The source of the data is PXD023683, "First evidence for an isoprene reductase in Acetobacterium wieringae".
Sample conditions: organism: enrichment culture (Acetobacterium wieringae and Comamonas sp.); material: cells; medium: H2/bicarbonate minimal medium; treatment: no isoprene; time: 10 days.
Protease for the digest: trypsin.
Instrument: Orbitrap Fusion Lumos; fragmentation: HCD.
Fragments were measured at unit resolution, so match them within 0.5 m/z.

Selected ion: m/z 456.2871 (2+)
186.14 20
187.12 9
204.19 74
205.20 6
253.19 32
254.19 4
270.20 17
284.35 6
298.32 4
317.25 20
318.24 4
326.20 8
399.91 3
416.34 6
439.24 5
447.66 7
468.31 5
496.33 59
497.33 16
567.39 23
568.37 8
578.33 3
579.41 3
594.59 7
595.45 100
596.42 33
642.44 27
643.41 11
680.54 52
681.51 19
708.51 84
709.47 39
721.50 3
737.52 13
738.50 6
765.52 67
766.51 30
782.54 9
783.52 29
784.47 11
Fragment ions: 204.19 is y2; 317.25 is y3; 416.34 is y4; 642.44 is y6; 399.91 is y7++; 270.20 is b2; 496.33 is b4; 595.45 is b5; 298.32 is b5++; 708.51 is b6; 765.52 is b7; 186.14 is y2-H2O; 253.19 is b2-NH3; 578.33 is b5-NH3; 468.31 is a4; 567.39 is a5; 737.52 is a7; 497.33 is b4 isotope; 596.42 is b5 isotope; 643.41 is y6 isotope; 709.47 is b6 isotope; 766.51 is b7 isotope
Sequence: LRPEVLGK (confidence 99%)
Formula: C41H74N12O11
Calculated mass: 910.5600 Da
Intensity explained: 78%
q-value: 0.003
Observed mass: 910.560 Da
Order not shown by the fragments: P3-E4